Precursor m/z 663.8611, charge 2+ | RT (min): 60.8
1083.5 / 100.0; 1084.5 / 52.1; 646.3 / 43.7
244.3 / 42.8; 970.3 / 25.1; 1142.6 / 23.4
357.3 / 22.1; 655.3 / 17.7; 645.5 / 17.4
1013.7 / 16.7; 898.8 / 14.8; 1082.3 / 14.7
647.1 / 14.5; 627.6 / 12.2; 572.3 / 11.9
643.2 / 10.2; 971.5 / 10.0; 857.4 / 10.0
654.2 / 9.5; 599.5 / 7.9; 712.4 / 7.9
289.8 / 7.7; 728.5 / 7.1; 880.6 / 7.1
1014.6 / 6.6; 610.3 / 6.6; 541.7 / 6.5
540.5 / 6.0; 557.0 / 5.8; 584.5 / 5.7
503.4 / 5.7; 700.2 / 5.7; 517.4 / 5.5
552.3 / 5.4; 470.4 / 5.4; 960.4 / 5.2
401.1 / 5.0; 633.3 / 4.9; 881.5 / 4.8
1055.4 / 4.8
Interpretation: AIEDGEIQ(deam)LIPK (0.99)
Modifications: deamidation on Q8
Mass error: -0.2 ppm
Intensity explained: 61%
Bond coverage: 8 of 11
From protein: Valine--tRNA ligase (valS, A0A1M5ZU27)
Position in protein: 381-392
Protein's organism: Butyrivibrio fibrisolvens
Observed mass: 1325.708 Da
Order taken from the database: A1-I2, G5-E6, P11-K12
Marked peaks: b10 (1083.5), b10 isotope (1084.5), y2 (244.3), b9 (970.3), y10 (1142.6), y3 (357.3), y9 (1013.7), y8 (898.8), b9 isotope (971.5), b8 (857.4), y5 (599.5), y6 (712.4), b7 (728.5), y8-H2O (880.6), y9 isotope (1014.6), y4 (470.4), a4 (401.1)

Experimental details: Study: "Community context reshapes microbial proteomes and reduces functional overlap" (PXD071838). Peptides were generated by digestion with trypsin. MS/MS fragmentation: CID. Expect fragment mass errors of up to 0.5 m/z.